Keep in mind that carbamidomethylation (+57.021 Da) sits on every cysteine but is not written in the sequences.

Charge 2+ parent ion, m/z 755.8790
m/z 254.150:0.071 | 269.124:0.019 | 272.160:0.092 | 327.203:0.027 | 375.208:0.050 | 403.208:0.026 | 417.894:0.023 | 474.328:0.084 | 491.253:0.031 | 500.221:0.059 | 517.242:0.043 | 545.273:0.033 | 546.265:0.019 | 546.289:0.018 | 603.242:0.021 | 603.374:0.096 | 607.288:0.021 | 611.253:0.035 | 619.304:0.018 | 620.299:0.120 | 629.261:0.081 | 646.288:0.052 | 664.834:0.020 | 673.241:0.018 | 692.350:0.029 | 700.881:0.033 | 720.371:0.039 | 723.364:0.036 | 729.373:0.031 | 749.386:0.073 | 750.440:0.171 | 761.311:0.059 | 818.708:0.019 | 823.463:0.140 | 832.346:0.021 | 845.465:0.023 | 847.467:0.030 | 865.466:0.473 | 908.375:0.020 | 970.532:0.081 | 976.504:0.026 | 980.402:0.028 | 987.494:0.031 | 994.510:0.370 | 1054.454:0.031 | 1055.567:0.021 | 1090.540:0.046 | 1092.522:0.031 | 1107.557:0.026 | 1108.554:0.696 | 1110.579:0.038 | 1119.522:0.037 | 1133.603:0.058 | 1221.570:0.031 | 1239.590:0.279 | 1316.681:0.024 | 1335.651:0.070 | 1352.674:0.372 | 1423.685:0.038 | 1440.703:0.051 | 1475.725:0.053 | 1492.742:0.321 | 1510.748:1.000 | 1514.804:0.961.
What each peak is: {"y3 +K(hib)IK": 474.328, "y4 +E": 603.374, "y5 +F": 750.440, "y6 +D": 865.466, "y7 +E": 994.510, "y8 +N": 1108.554, "y9 +M": 1239.590, "y9(2+)": 620.299, "y10 +L": 1352.674, "b3 +ASL": 272.160, "b5 +MN": 517.242, "b6 +E": 646.288, "b7 +D": 761.311, "b8 +F": 908.375, "y6-H2O": 847.467, "y7-H2O": 976.504, "y8-H2O": 1090.540, "y8-NH3(2+)": 546.265, "y9-H2O": 1221.570, "y10-NH3": 1335.651, "b3-H2O": 254.150, "b5-NH3": 500.221, "b6-NH3": 629.261, "precursor": 1510.748, "internal FEK(hib)": 491.253}
Possible peptides:
1. ASLMNEDFEK(hib)IK [90%]
Modified residues: hydroxyisobutyrylation on K10
Calculated monoisotopic mass: 1509.7385 Da
Mass error: +3.3 ppm
Organism: Mus musculus
Precursor neutral mass: 1509.743 Da

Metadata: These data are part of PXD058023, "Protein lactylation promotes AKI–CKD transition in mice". The material is from Mus musculus. Sample conditions: material: kidney. Peptides were generated by digestion with trypsin. The instrument in this experiment was timsTOF Pro. Peaks come from MaxQuant's processed lists, in which most multiply charged fragments are given as 1+.